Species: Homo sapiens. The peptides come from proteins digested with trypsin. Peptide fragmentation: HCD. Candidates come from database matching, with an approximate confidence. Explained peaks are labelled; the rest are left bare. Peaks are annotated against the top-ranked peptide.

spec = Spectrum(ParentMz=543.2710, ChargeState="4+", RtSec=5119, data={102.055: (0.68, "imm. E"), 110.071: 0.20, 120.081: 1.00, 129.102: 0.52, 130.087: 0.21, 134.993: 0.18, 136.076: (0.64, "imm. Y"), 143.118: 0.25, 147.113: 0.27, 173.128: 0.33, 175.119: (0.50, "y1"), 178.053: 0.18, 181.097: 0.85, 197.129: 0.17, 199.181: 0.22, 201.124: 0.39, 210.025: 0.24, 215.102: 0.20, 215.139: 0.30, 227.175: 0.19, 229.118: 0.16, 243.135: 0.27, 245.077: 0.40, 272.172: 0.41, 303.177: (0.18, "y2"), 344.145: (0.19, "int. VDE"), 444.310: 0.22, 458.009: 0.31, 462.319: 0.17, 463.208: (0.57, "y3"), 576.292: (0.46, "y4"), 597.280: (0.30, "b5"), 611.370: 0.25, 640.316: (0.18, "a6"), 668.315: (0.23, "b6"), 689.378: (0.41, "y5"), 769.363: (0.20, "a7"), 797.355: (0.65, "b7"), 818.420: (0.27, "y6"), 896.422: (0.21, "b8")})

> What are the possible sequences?
RYYGGAEVVDEIELLC[Carbamidomethyl]QR (99%)

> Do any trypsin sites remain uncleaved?
Cleavage was missed after R1, for a total of 1.